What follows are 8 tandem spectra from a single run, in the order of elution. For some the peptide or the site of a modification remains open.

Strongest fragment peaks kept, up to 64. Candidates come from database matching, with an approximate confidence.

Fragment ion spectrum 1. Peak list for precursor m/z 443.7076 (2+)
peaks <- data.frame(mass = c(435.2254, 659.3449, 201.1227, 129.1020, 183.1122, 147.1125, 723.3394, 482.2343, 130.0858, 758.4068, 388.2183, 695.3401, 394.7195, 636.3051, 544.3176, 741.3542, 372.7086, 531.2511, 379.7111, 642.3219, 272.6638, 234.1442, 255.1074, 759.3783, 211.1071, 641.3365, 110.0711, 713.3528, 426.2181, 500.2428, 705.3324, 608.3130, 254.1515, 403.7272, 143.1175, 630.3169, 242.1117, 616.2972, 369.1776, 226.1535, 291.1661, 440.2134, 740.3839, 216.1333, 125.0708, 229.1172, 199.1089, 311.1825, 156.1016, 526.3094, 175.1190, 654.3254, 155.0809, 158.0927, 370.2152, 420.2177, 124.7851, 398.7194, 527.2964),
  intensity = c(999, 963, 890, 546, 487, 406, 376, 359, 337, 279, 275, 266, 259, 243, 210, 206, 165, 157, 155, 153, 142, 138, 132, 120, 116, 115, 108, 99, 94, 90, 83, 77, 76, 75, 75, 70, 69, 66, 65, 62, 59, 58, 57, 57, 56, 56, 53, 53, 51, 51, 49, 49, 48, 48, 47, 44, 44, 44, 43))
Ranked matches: no confident match
Precursor neutral mass: 885.401 Da
Some peaks fit a peptide that may have been co-isolated: EVDRPGSK (2+), giving y1 147.11, b2 229.12, y2 234.14, y3 291.17, y4 388.22, b4 500.24, y5 544.32, b6 654.33, y6 659.34, b7 741.35

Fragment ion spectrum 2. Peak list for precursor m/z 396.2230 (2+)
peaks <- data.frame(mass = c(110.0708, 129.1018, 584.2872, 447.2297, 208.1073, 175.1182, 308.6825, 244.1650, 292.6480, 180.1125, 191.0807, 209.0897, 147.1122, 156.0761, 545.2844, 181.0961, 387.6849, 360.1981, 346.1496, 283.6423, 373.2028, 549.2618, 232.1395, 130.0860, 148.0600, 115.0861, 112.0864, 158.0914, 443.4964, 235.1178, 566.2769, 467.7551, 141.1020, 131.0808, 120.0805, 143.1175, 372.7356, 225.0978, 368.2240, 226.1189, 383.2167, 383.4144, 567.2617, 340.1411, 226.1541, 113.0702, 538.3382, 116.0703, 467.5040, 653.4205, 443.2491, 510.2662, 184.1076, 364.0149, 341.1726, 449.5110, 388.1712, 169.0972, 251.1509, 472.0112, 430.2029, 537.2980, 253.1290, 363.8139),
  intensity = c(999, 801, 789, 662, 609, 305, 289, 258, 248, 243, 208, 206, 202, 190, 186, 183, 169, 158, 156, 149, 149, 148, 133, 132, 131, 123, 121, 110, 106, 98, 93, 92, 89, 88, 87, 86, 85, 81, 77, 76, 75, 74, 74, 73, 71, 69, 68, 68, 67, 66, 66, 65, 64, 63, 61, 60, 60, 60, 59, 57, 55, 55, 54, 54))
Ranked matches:
- APLHPEK - 0.45
Precursor neutral mass: 790.431 Da
Annotation:
* 147.11 = y1
* 373.20 = y3
* 510.27 = y4
* 169.10 = b2
* 129.10 = y1-H2O
* 130.09 = y1-NH3
* 141.10 = a2
* 110.07 = Imm-H

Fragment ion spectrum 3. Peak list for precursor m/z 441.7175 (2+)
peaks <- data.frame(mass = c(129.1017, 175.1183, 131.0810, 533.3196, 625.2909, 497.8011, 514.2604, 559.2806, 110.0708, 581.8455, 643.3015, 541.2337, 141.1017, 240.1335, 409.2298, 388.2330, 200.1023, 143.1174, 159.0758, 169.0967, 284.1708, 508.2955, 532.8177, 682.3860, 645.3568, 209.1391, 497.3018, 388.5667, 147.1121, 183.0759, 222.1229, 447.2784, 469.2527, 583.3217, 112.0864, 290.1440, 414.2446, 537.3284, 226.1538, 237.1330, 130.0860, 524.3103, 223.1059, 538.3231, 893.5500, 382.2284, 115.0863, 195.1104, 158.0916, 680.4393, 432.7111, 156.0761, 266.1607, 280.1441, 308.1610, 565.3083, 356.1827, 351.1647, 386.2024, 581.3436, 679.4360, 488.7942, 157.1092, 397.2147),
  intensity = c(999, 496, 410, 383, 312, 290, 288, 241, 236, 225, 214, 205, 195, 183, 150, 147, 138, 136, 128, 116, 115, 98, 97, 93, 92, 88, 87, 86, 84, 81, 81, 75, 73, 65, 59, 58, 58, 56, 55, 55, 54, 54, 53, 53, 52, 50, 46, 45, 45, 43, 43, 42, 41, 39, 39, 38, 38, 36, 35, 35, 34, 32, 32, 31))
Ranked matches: unidentified
Precursor neutral mass: 881.420 Da

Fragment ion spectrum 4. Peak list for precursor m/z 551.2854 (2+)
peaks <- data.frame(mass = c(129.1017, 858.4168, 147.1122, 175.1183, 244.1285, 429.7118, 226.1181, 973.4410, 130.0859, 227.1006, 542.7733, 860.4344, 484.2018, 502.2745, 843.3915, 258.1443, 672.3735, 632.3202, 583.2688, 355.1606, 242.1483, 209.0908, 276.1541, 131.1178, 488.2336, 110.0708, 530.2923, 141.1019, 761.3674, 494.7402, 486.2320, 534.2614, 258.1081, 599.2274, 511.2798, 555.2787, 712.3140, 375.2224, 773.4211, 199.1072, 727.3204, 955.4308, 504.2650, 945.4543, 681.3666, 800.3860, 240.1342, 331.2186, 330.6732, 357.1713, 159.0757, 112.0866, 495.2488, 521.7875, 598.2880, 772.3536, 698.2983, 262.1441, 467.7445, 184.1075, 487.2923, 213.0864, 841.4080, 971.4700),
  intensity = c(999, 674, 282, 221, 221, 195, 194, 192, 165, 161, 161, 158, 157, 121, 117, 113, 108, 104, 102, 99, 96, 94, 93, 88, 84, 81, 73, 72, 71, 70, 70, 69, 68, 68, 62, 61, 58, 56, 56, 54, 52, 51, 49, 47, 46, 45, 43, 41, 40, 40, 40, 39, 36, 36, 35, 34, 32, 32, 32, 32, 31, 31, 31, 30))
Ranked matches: unassigned
Precursor neutral mass: 1100.556 Da
Some peaks fit a peptide that may have been co-isolated: KDPEQEVEK (2+), giving y1 147.11, b2 244.13, y2 276.15, y3 375.22, y4 504.27, y5 632.32, b6 727.32, y6 761.37, y7 858.42, b8 955.43, y8 973.44

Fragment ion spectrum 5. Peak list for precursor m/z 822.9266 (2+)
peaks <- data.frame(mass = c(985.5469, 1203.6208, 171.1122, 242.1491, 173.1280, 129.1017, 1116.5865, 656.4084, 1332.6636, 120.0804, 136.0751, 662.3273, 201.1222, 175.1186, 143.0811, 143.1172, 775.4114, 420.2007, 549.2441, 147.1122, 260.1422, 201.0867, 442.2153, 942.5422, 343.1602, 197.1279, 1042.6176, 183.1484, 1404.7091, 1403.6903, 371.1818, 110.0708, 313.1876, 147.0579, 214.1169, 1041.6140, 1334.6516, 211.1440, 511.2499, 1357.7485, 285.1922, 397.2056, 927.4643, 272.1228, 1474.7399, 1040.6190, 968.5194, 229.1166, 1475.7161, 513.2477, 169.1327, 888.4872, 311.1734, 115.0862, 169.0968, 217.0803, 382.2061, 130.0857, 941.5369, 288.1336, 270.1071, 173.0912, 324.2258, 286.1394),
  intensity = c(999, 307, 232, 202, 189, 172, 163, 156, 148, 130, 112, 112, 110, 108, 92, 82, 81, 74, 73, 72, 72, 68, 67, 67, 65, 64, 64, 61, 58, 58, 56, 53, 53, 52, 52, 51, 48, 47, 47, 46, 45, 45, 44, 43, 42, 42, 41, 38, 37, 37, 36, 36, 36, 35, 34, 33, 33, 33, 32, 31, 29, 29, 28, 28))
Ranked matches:
- VAAAESMPLLLEC[+71.0371]AR - 0.90
Protein: Importin-5 (IPO5, O00410); Precursor neutral mass: 1643.839 Da
Annotation:
* 175.12 = y1
* 420.20 = y3
* 549.24 = y4
* 662.33 = y5
* 775.41 = y6
* 888.49 = y7
* 985.55 = y8
* 1116.59 = y9
* 1203.62 = y10
* 1332.66 = y11
* 1403.69 = y12
* 1474.74 = y13
* 171.11 = b2
* 242.15 = b3
* 313.19 = b4
* 968.52 = y8-NH3
* 511.25 = b6-H2O
* 143.12 = a2
* 285.19 = a4
* 115.09 = int. AA-CO
* 143.08 = int. AA
* 173.09 = int. AE-CO
* 183.15 = int. PL-CO
* 201.09 = int. AE
* 211.14 = int. PL
* 214.12 = int. AAA
* 217.08 = int. ES
* 272.12 = int. AAE
* 324.23 = int. PLL
* 343.16 = int. AAAE

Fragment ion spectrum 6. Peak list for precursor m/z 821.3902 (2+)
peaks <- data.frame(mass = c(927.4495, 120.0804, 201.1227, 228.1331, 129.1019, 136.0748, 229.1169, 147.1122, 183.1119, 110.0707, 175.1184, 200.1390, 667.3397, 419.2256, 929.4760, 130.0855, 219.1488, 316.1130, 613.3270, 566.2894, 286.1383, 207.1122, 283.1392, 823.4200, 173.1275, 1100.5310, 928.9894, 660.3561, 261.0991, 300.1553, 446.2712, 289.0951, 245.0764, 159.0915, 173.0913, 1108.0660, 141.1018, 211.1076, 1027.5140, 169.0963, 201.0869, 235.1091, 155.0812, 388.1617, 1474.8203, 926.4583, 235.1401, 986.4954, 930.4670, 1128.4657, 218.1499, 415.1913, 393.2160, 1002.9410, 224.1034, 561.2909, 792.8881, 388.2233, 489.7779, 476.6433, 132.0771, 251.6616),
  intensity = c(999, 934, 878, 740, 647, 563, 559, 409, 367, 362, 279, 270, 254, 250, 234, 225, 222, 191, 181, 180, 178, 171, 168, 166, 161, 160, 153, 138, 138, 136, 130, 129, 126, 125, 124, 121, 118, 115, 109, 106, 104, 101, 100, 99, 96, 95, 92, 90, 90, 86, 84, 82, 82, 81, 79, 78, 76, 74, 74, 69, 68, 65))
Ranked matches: no reliable match
Precursor neutral mass: 1640.766 Da

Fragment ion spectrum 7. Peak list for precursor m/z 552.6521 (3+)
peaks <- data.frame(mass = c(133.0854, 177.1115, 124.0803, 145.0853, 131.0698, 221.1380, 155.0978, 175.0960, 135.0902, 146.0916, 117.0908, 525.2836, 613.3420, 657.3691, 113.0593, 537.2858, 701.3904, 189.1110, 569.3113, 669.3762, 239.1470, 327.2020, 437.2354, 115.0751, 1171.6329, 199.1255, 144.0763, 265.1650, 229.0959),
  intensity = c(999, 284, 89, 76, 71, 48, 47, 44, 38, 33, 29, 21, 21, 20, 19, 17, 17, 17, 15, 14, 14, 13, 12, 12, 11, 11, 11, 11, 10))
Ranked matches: no peptide assigned
Precursor neutral mass: 1654.934 Da

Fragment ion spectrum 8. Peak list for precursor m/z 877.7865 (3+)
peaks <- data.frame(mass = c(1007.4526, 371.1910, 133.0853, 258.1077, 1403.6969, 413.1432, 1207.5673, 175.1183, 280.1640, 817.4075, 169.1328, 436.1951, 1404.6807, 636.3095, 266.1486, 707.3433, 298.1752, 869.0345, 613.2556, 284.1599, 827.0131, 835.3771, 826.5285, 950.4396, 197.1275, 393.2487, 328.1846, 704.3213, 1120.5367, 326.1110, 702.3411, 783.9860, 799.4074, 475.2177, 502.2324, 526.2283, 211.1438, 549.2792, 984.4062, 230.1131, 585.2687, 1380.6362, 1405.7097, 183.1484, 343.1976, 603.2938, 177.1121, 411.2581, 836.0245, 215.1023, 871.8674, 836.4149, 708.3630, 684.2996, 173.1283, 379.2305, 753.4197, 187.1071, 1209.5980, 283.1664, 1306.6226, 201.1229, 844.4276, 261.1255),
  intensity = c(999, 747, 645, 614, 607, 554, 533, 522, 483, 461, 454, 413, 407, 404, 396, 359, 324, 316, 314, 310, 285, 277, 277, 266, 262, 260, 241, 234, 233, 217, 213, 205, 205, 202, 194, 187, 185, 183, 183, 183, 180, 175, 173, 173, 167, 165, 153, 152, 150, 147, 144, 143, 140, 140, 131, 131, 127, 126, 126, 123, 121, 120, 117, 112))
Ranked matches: none found
Precursor neutral mass: 2630.338 Da

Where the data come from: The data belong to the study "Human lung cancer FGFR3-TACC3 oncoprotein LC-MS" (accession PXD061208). The sample analysed here came from Homo sapiens. The study looks for interaction partners that may mediate oncogenesis driven by the FGFR3-TACC3 fusion in lung cancer. FLAG immunoprecipitates from A549 cells expressing FGFR3 or one of two FGFR3-TACC3 fusion variants (FTS, FTL) were analysed by label-free quantitative proteomics. Recorded for this sample: strain: A549; material: cell lysate immunoprecipitate; genotype: FGFR3 overexpression; extract: anti-FLAG immunoprecipitation. Proteins were subjected to digestion with trypsin. The spectra come from Orbitrap Exploris 480, and fragmentation was by HCD.